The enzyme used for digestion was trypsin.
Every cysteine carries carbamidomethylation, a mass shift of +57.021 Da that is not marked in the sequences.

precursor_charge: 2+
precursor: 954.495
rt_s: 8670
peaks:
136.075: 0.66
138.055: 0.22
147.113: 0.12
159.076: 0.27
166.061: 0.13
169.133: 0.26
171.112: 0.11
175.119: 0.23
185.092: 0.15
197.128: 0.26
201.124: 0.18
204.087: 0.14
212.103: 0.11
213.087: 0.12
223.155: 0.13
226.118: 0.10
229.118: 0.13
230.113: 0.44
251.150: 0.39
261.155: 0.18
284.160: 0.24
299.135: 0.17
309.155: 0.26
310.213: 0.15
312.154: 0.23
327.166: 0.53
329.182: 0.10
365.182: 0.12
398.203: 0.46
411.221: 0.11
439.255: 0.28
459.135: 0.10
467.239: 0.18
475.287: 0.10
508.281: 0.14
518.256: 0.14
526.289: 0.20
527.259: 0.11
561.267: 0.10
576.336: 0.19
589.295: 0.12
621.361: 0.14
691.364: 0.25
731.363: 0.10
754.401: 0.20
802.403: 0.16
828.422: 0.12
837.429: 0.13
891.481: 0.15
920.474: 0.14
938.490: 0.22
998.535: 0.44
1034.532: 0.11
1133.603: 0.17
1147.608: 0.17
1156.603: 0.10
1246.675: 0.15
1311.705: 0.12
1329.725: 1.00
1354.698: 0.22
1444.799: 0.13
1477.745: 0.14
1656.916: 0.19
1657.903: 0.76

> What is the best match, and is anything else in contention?
TGAYSVPVLESIDTTINK - high, 90%

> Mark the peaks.
y12+ = 1329.725, immonium Y = 136.075, b3+ = 230.113, int PVLE = 439.255, b2+ = 159.076, y6+ = 691.364, int SVP = 284.160, int PVLES = 526.289, y5+ = 576.336, y2+ = 261.155, y10+ = 1133.603, int PVL = 310.213, y8+ = 891.481, y1+ = 147.113, y12-H2O+ = 1311.705, b3-H2O+ = 212.103, int TIN = 329.182, b6-H2O+ = 561.267, y4+ = 475.287

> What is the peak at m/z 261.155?
What appears at m/z 261.155 is y2+, namely the last 2 residues (NK), charge 1+.

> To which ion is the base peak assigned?
The peak at m/z 1329.725 is assigned to y12+, which represents the last 12 residues (PVLESIDTTINK), charge 1+.